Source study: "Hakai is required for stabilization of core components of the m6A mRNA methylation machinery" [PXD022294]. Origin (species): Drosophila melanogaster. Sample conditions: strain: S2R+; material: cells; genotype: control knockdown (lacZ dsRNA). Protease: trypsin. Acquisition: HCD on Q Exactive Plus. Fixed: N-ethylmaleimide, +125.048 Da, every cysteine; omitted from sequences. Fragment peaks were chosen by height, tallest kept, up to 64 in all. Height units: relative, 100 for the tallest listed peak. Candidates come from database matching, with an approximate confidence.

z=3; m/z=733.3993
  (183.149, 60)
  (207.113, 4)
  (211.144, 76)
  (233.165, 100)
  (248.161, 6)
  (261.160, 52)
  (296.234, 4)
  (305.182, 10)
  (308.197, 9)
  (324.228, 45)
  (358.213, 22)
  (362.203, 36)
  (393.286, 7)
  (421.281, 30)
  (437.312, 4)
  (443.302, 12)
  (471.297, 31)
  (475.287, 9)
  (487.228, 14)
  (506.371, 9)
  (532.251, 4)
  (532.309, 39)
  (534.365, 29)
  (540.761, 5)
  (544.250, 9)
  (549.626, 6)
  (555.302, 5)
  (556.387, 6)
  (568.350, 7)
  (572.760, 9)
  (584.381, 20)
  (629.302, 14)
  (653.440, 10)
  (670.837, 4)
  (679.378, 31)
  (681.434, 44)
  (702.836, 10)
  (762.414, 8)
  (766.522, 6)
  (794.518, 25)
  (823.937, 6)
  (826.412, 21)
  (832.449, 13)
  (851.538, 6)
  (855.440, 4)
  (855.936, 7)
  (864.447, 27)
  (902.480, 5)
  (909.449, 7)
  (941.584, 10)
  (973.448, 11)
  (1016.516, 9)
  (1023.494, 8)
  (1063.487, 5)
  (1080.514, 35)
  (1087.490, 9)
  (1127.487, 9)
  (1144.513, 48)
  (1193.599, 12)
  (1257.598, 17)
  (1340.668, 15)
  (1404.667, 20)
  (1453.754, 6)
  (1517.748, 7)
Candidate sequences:
1. IFPLPLIFLGNM[+15.9949]M[+15.9949]FGLGGTK - 99%
Mods: oxidation on M12 and oxidation on M13
Calculated monoisotopic mass: 2197.1679 Da
Error: +3.7 ppm
Matched intensity: 93%
Bonds covered: 17 of 19
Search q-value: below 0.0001
Protein match: UDP-sugar transporter UST74c (frc, Q95YI5)
Location: 130-149
Order not shown by the fragments: I1-F2, T19-K20
What each peak is:
m/z 248.16: y2 +TK
m/z 305.18: y3 +G
m/z 362.20: y4 +G
m/z 475.29: y5 +L
m/z 532.31: y6 +G
m/z 679.38: y7 +F
m/z 826.41: y8 +M[+15.9949]
m/z 973.45: y9 +M[+15.9949]
m/z 487.23: y9++
m/z 1087.49: y10 +N
m/z 544.25: y10++
m/z 1144.51: y11 +G
m/z 572.76: y11++
m/z 1257.60: y12 +L
m/z 629.30: y12++
m/z 1404.67: y13 +F
m/z 702.84: y13++
m/z 1517.75: y14 +I
m/z 864.45: y16++ +PL
m/z 261.16: b2 +IF
m/z 358.21: b3 +P
m/z 471.30: b4 +L
m/z 568.35: b5 +P
m/z 681.43: b6 +L
m/z 794.52: b7 +I
m/z 941.58: b8 +F
m/z 762.41: y8-CH4SO
m/z 909.45: y9-CH4SO
m/z 1023.49: y10-CH4SO
m/z 1080.51: y11-CH4SO
m/z 1127.49: y11-NH3
m/z 540.76: y11-CH4SO++
m/z 1193.60: y12-CH4SO
m/z 1340.67: y13-CH4SO
m/z 670.84: y13-CH4SO++
m/z 1453.75: y14-CH4SO
m/z 832.45: y16-CH4SO++
m/z 855.44: y16-H2O++
m/z 855.94: y16-NH3++
m/z 233.17: a2
m/z 443.30: a4
m/z 653.44: a6
m/z 766.52: a7
m/z 183.15: internal PL-CO
m/z 211.14: internal PL
m/z 308.20: internal PLP
m/z 324.23: internal LPL
m/z 421.28: internal PLPL
m/z 437.31: internal LPLI
m/z 534.37: internal PLPLI
m/z 584.38: internal PLIFL